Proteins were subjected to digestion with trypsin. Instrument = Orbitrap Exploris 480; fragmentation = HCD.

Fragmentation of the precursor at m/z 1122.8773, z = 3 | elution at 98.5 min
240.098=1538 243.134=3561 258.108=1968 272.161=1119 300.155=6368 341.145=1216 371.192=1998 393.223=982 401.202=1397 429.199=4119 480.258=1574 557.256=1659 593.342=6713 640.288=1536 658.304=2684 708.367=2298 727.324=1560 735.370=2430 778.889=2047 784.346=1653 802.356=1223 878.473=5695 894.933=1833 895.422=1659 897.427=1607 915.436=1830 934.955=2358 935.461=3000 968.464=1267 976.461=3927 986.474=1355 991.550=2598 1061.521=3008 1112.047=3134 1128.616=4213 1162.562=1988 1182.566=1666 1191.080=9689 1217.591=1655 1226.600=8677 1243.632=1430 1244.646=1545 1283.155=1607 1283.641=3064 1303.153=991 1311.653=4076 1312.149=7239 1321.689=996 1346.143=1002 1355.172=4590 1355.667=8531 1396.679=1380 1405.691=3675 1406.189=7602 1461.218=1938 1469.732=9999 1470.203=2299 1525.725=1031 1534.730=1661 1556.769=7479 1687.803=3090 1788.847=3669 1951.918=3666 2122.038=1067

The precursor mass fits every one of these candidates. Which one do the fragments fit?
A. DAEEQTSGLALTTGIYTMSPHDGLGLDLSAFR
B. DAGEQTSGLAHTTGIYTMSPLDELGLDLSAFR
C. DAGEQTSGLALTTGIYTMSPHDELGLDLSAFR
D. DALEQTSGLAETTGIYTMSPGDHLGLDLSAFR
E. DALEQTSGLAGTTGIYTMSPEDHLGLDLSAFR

(E)

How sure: secure, 99%
Explained peaks: 240.098 (int(EQ-H2O)), 243.134 (int(LE)), 258.108 (int(EQ)), 272.161 (a3), 300.155 (b3), 371.192 (int(LEQ)), 393.223 (y3), 401.202 (a4), 429.199 (b4), 480.258 (y4), 557.256 (b5), 593.342 (y5), 640.288 (b6-H2O), 658.304 (b6), 708.367 (y6), 727.324 (b7-H2O), 735.370 (y13^2+), 778.889 (y14^2+), 784.346 (b8-H2O), 802.356 (b8), 878.473 (y8), 894.933 (y16^2+), 897.427 (b9-H2O), 915.436 (b9), 968.464 (b10-H2O), 976.461 (y17^2+), 986.474 (b10), 991.550 (y9), 1061.521 (y19^2+), 1112.047 (y20^2+), 1128.616 (y10), 1162.562 (y21^2+), 1182.566 (y22-NH3^2+), 1191.080 (y22^2+), 1217.591 (y23-H2O^2+), 1226.600 (y23^2+), 1243.632 (y11), 1244.646 (y11 isotope), 1283.155 (y24^2+), 1303.153 (y25-NH3^2+), 1311.653 (y25^2+), 1312.149 (y25^2+ isotope), 1346.143 (y26-H2O^2+), 1355.172 (y26^2+), 1355.667 (y12-NH3), 1396.679 (y27-H2O^2+), 1405.691 (y27^2+), 1406.189 (y27^2+ isotope), 1461.218 (y28-NH3^2+), 1469.732 (y13), 1525.725 (y29-NH3^2+), 1556.769 (y14), 1687.803 (y15), 1788.847 (y16), 1951.918 (y17), 2122.038 (y19)